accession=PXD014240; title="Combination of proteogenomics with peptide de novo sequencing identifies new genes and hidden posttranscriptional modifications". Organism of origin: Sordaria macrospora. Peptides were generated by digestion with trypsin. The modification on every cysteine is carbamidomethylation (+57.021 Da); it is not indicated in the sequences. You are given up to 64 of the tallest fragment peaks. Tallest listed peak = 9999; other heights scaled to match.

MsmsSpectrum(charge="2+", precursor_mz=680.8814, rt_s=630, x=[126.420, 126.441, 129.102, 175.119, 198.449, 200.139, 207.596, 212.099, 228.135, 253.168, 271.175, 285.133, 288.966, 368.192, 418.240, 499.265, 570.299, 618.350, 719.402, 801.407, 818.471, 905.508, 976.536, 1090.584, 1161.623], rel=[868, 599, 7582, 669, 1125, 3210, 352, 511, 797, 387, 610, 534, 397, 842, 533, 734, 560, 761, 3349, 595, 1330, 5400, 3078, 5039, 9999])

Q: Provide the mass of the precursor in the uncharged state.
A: (m/z − 1.00728) × 2 = 1359.748 Da.

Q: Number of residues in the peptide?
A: Its length is 14 residues.

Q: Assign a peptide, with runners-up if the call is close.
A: AKANASVTTVGVSR (99%)

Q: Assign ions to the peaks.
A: 175.119 is y1; 200.139 is b2; 253.168 is b3-H2O; 271.175 is b3; 368.192 is b4-NH3; 418.240 is y4; 618.350 is y6; 719.402 is y7; 818.471 is y8; 905.508 is y9; 976.536 is y10; 1090.584 is y11; 1161.623 is y12

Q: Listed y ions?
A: y1, y4, y6, y7, y8, y9, y10, y11 and y12.